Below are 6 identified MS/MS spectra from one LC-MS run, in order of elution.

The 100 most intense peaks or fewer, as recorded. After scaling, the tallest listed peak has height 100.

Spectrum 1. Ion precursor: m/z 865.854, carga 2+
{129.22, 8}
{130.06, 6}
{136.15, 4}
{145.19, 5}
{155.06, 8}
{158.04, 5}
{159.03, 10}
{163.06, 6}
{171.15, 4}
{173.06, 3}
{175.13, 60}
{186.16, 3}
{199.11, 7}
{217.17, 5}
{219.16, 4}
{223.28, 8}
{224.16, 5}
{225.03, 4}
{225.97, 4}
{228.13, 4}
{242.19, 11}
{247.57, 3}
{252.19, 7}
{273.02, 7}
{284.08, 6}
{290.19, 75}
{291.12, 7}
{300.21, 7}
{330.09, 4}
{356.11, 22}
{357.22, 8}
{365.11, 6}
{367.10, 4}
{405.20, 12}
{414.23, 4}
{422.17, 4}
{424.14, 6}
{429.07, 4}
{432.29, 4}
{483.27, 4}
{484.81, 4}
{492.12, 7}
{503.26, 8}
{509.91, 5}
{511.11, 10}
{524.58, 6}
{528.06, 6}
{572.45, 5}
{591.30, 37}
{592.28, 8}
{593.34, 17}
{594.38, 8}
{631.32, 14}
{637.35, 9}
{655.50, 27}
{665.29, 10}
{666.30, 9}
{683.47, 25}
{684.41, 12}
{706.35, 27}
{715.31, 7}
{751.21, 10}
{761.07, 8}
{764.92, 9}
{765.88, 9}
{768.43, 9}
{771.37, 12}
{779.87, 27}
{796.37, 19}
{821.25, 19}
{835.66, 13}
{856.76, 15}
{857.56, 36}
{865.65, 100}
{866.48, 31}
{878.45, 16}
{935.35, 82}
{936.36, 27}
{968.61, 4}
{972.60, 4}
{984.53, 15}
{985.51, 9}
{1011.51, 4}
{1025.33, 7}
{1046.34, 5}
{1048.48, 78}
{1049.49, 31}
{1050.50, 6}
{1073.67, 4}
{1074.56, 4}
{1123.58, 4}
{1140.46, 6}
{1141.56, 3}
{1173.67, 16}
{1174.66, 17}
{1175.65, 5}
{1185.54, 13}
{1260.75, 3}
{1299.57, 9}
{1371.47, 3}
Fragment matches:
m/z 175.13: y1 +R
m/z 290.19: y2 +D
m/z 405.20: y3 +D
m/z 591.30: y4 +W
m/z 706.35: y5 +D
m/z 821.25: y6 +D
m/z 878.45: y7 +G
m/z 935.35: y8 +G
m/z 1048.48: y9 +L
m/z 1185.54: y10 +H
m/z 593.34: y10++
m/z 1299.57: y11 +N
m/z 779.87: y14++ +SGD
m/z 173.06: b2 +AT
m/z 432.29: b5 +SGD
m/z 683.47: b7 +NH
m/z 796.37: b8 +L
m/z 1025.33: b11 +GGD
m/z 1140.46: b12 +D
m/z 158.04: y1-NH3
m/z 155.06: b2-H2O
m/z 242.19: b3-H2O
m/z 300.21: b4-NH3
m/z 414.23: b5-H2O
m/z 665.29: b7-H2O
m/z 1123.58: b12-NH3
m/z 145.19: a2
m/z 768.43: a8
m/z 856.76: prec-H2O++
m/z 159.03: imm W
m/z 592.28: y4 M+1
m/z 684.41: b7 M+1
m/z 936.36: y8 M+1
m/z 1049.49: y9 M+1
m/z 1141.56: b12 M+1
Shortlist:
1. ATSGDNHLGGDDWDDR (very strong, 99%)
Formula: C69H99N23O30

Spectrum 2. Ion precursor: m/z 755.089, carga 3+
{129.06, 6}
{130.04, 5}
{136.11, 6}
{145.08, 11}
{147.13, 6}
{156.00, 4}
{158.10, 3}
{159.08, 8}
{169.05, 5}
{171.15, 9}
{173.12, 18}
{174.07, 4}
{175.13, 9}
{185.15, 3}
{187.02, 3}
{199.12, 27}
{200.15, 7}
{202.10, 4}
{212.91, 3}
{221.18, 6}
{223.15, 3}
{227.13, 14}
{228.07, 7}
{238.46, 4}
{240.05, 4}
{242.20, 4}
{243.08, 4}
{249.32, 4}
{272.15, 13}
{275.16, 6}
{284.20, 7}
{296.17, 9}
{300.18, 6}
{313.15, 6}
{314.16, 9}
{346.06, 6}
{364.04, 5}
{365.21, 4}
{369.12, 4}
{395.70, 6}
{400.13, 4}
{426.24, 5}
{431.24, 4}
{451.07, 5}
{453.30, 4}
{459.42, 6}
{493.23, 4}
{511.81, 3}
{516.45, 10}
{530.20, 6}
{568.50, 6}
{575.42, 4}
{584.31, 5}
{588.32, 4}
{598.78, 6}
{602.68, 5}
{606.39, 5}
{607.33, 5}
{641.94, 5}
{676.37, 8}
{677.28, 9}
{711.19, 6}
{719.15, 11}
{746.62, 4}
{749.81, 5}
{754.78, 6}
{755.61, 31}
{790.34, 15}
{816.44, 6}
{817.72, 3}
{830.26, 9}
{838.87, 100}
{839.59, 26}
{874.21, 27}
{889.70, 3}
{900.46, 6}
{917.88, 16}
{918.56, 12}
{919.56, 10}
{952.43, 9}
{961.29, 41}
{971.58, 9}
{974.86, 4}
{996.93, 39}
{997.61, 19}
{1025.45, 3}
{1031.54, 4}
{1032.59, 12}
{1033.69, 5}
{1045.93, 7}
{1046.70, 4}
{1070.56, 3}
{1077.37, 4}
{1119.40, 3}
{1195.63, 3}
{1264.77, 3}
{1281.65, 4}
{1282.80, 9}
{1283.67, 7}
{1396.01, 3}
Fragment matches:
m/z 175.13: y1 +R
m/z 971.58: y11
m/z 1070.56: y12 +V
m/z 719.15: y15++ +PIR
m/z 790.34: y17++ +AA
m/z 838.87: y18++ +P
m/z 874.21: y19++ +A
m/z 917.88: y20++ +S
m/z 961.29: y21++ +S
m/z 996.93: y22++ +A
m/z 173.12: b2 +TA
m/z 272.15: b3 +V
m/z 588.32: b7
m/z 158.10: y1-NH3
m/z 145.08: a2
m/z 952.43: y21-H2O++ or y21-NH3++
Shortlist:
1. TAVASSAPAAPIRVPAGTTAGAAVR (very strong, 99%)
Formula: C97H167N31O31

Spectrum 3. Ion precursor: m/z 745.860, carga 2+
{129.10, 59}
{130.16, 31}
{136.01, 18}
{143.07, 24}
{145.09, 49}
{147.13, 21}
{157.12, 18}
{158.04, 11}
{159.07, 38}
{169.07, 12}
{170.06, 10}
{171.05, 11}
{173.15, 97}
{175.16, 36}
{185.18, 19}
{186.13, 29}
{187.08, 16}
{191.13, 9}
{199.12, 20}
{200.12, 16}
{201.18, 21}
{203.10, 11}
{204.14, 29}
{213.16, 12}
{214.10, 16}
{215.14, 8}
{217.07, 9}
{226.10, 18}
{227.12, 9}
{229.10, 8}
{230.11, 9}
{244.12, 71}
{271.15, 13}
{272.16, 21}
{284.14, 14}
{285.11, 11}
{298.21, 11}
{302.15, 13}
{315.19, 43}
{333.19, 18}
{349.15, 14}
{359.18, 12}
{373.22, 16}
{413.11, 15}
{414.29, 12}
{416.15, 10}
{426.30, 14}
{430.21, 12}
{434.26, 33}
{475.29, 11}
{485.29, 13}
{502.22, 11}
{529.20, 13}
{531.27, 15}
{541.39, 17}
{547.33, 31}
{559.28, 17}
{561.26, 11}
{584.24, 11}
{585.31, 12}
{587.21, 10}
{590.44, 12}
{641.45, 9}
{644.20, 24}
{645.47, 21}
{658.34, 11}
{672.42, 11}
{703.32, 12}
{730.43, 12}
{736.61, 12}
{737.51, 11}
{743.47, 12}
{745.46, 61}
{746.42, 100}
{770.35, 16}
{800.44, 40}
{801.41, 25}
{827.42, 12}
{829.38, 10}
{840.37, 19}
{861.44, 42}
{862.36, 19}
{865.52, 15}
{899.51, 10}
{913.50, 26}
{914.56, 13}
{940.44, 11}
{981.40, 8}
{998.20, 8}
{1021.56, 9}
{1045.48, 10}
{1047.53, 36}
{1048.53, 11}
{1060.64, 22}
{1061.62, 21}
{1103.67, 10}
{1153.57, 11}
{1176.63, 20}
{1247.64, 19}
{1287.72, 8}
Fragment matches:
m/z 147.13: y1 +K
m/z 204.14: y2 +G
m/z 333.19: y3 +E
m/z 434.26: y4 +T
m/z 547.33: y5 +L
m/z 861.44: y8 +DAQ
m/z 1047.53: y9 +W
m/z 1176.63: y10 +E
m/z 1247.64: y11 +A
m/z 173.15: b2 +TA
m/z 244.12: b3 +A
m/z 315.19: b4 +A
m/z 129.10: y1-H2O
m/z 186.13: y2-H2O
m/z 658.34: y6-NH3
m/z 226.10: b3-H2O
m/z 426.30: b5-H2O
m/z 145.09: a2
m/z 416.15: a5 or y4-H2O
m/z 159.07: imm W
m/z 862.36: y8 M+1
m/z 1048.53: y9 M+1
Shortlist:
1. TAAAEWDAQLTEGK (very strong, 99%)
Formula: C64H99N17O24

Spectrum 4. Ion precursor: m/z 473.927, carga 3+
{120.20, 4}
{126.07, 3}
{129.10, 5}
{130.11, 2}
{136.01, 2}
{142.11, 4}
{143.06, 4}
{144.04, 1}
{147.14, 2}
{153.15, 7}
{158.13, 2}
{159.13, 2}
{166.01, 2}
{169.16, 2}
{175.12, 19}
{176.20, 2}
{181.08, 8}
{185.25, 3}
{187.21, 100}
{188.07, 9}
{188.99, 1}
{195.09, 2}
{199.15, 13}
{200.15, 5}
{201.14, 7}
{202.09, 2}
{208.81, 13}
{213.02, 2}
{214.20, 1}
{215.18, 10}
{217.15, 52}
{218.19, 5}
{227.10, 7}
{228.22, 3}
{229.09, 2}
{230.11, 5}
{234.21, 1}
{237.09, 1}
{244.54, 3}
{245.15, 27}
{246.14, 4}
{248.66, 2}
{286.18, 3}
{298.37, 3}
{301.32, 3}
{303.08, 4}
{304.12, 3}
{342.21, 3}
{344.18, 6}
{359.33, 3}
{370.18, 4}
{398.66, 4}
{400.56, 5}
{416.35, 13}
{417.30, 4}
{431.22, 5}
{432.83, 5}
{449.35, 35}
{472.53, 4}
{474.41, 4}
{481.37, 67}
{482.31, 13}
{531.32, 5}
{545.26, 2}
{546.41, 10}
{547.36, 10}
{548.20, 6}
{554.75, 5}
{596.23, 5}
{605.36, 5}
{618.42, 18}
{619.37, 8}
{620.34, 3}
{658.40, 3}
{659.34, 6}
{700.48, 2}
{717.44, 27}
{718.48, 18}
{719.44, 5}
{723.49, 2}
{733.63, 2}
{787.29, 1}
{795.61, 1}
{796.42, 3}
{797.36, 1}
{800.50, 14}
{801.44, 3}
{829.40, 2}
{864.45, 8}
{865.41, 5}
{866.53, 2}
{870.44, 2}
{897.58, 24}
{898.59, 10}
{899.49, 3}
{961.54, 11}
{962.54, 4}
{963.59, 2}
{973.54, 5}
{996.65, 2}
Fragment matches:
m/z 175.12: y1 +R
m/z 416.35: y3 +LK
m/z 208.81: y3++
m/z 531.32: y4 +D
m/z 618.42: y5 +S
m/z 717.44: y6 +V
m/z 359.33: y6++
m/z 864.45: y7 +M(ox)
m/z 432.83: y7++
m/z 961.54: y8 +P
m/z 481.37: y8++
m/z 215.18: b2 +TL
m/z 286.18: y2-NH3
m/z 187.21: a2
m/z 417.30: y3 M+1
m/z 619.37: y5 M+1
m/z 865.41: y7 M+1
m/z 962.54: y8 M+1
Shortlist:
1. TLPFPM(ox)VSDLKR (very strong, 99%)
Formula: C64H106N16O18S

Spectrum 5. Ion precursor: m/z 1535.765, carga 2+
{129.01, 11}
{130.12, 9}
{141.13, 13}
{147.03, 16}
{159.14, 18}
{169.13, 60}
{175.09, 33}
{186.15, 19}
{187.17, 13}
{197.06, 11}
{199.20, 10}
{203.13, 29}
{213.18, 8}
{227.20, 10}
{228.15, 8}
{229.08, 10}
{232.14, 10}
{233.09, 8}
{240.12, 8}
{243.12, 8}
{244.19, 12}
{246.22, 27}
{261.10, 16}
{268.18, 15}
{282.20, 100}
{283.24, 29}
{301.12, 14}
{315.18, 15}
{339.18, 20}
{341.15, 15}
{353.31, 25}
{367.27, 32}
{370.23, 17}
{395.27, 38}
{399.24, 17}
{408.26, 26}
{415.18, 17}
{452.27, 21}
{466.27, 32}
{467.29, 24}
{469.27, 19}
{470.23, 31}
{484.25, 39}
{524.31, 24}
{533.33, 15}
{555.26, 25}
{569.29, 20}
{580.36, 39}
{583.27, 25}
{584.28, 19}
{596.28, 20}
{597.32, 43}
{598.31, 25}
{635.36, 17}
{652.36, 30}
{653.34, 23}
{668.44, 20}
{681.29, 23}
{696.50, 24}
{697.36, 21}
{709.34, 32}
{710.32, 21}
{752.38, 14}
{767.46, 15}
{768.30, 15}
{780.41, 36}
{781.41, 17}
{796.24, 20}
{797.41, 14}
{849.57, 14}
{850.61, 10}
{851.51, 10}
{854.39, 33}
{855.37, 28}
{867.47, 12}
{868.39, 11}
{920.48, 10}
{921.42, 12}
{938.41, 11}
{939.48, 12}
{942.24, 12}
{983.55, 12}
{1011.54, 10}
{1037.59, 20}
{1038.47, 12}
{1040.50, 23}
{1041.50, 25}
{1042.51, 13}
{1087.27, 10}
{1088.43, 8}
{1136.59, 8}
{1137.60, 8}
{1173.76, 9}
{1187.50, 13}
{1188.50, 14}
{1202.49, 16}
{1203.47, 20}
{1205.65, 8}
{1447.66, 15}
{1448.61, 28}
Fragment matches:
m/z 147.03: y1 +K
m/z 246.22: y2 +V
m/z 524.31: y4 +YD
m/z 652.36: y5 +Q
m/z 767.46: y6 +D
m/z 854.39: y7 +S
m/z 1040.50: y8 +W
m/z 1187.50: y9 +F
m/z 1447.66: y11 +PY
m/z 203.13: b2 +AM
m/z 399.24: b4 +VP
m/z 470.23: b5 +A
m/z 583.27: b6 +L
m/z 696.50: b7 +L
m/z 635.36: y5-NH3
m/z 452.27: b5-H2O
m/z 175.09: a2
m/z 555.26: a6
m/z 668.44: a7
m/z 159.14: imm W
Shortlist:
1. AMVPALLGQEASAVVSVPYFWSDQYDVK (very strong, 99%)
Formula: C142H212N32O42S

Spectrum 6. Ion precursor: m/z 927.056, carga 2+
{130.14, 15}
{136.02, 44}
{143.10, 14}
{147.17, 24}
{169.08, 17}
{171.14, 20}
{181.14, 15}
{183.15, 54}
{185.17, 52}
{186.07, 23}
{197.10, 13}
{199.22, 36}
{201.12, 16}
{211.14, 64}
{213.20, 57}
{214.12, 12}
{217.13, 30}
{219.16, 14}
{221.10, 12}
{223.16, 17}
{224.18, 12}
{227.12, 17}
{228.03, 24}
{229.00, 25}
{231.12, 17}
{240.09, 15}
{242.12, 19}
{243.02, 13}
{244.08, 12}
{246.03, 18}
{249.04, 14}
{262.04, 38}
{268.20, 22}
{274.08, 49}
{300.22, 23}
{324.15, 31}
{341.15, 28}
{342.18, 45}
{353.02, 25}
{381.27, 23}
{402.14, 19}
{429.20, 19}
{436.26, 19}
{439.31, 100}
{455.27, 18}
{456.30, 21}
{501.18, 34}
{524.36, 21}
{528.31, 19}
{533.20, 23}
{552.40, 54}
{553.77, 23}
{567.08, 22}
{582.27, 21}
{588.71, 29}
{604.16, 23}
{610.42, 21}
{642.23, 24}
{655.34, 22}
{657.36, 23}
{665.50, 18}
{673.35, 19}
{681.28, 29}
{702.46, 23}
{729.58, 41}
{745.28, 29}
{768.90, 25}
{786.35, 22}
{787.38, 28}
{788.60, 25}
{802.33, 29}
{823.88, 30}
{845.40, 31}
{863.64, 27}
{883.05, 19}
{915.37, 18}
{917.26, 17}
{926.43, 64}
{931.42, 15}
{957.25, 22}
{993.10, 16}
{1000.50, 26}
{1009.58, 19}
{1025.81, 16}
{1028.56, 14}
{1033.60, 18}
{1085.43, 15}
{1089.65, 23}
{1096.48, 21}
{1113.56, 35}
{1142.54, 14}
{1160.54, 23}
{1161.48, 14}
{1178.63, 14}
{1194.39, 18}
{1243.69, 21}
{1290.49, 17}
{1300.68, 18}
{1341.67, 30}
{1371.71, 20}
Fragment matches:
m/z 147.17: y1 +K
m/z 863.64: y7
m/z 1033.60: y9 +GL
m/z 1243.69: y11 +PI
m/z 1300.68: y12 +G
m/z 1371.71: y13 +A
m/z 213.20: b2 +VL
m/z 610.42: b7
m/z 201.12: y2-NH3
m/z 845.40: y7-H2O
m/z 185.17: a2
Shortlist:
1. VLVIGAGPIGLFAIQWAK (strong, 90%)
Formula: C91H145N21O20

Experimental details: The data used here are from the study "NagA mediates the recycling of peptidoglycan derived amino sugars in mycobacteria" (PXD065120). The specimen is from Mycolicibacterium smegmatis. Sample conditions: material: whole cells; medium: Middlebrook 7H9; time: mid-exponential phase (OD600 0.8); genotype: nagA deletion mutant. Enzyme: trypsin. The instrument was Orbitrap Fusion. Expect fragment mass errors of up to 0.5 m/z.